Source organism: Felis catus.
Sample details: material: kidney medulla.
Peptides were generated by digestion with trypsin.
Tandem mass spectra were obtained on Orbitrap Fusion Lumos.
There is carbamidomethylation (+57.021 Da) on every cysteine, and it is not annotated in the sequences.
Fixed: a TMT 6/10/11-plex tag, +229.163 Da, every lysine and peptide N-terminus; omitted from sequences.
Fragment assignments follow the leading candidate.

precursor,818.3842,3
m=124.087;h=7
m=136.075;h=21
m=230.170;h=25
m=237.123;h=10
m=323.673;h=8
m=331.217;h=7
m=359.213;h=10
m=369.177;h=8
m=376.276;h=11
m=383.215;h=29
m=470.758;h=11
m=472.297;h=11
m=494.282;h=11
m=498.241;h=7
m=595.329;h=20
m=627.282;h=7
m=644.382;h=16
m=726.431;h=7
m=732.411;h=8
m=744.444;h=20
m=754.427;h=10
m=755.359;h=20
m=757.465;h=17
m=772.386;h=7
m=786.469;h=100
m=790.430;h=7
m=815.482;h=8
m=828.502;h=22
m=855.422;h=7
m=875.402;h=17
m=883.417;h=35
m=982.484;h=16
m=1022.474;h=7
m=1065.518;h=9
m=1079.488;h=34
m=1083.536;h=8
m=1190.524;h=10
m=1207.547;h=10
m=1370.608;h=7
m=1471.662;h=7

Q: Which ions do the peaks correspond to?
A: y3 383.215, y4 498.241, y5 627.282, y7 875.402, y8 1022.474, y9 1079.488, y10 1207.547, y11 1370.608, y12 1471.662, b1 331.217, b2 494.282, b3 595.329, b4 755.359, b5 883.417, b6 982.484, b7 1083.536, y10-NH3 1190.524, b7-H2O 1065.518, a5 855.422, imm. Y 136.075, cleaved tag 230.170

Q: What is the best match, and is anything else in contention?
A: TYTCQVTYQGFTFEDHAR (confidence 99%)

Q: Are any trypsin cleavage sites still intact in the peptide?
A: None present.

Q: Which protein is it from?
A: Ig-like domain-containing protein (IGHM, A0ABI7Y0A9), residues 230 to 247.